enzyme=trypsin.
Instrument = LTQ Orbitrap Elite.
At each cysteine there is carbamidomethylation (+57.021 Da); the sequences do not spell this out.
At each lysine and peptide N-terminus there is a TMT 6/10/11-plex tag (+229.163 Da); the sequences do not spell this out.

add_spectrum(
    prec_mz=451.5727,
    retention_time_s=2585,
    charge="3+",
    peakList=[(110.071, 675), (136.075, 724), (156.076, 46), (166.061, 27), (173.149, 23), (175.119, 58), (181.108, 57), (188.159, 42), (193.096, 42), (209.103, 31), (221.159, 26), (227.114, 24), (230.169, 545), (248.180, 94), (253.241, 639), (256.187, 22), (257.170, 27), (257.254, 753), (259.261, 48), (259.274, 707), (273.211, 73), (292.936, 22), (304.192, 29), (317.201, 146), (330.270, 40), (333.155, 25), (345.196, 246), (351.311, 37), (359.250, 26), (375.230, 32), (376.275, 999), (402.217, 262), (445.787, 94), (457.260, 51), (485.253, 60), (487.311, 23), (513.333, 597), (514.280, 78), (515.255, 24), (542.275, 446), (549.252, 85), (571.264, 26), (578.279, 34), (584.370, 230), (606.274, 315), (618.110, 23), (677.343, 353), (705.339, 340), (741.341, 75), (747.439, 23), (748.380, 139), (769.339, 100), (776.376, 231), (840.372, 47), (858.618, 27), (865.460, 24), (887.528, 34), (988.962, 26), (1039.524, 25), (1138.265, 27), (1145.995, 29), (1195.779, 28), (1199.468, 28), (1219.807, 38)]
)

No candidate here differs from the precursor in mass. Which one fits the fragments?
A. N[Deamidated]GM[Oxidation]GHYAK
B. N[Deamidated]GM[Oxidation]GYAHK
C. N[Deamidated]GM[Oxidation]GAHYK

Which one? B, N[Deamidated]GM[Oxidation]GYAHK. The counts of b and y ions that match are 6 for A, 11 for B and 6 for C.

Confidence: 99%
Annotated peaks: {"376.275": "y1", "136.075": "immonium Y", "110.071": "immonium H", "513.333": "y2", "230.169": "tag ion", "542.275": "b4-64", "705.339": "b5-64", "606.274": "b4", "402.217": "b2", "345.196": "b1", "776.376": "b6-64", "584.370": "y3", "317.201": "a1", "769.339": "b5", "549.252": "b3", "741.341": "a5", "485.253": "b3-64", "181.108": "internal AH-28", "840.372": "b6", "578.279": "a4", "209.103": "internal AH", "257.170": "y2^2+", "359.250": "y1-17", "747.439": "y4"}